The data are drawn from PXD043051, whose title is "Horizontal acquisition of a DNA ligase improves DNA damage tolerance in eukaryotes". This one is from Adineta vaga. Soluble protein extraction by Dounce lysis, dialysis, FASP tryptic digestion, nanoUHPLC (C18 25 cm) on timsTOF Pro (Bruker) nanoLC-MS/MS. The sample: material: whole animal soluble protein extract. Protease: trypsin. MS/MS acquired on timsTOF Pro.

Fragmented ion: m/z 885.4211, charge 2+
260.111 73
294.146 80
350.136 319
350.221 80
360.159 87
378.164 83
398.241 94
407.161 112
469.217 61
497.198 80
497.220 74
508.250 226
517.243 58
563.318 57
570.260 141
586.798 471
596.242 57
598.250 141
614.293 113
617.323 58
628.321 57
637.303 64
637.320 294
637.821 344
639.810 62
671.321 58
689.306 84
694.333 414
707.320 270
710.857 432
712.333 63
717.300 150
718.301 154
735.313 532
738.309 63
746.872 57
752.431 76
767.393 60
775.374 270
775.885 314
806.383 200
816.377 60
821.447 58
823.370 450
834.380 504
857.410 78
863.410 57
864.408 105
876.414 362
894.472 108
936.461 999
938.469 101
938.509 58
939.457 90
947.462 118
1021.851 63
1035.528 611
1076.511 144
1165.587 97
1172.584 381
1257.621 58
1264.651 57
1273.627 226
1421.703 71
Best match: GYEFTHVLEWFADR
Confidence: near certain, 99%
Modifications: none
Elemental formula: C84H112N20O23
Precursor mass error: +3.8 ppm
Share of listed intensity explained: 75%
Backbone bonds with an ion: 9 of 13
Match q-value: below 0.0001
Order not fixed by the main ion series: G1-Y2, F11-R14
Identified fragments:
936.461 → y_7
1035.528 → y_8
735.313 → b_6
834.380 → b_7
586.798 → y_9++
823.370 → y_6
710.857 → y_11++
694.333 → y_5
1172.584 → y_9
876.414 → parent-H2O++
637.821 → y_10++ isotope
350.136 → b_3
637.320 → y_10++
707.320 → a_6
775.374 → y_12++
508.250 → y_4
1273.627 → y_10
806.383 → a_7
717.300 → b_6-H2O
1076.511 → b_9
598.250 → b_5
570.260 → a_5
947.462 → b_8
360.159 → EFT-H2O internal
378.164 → EFT internal
350.221 → HVL internal
497.198 → b_4
816.377 → b_7-H2O
628.321 → y_10-H2O++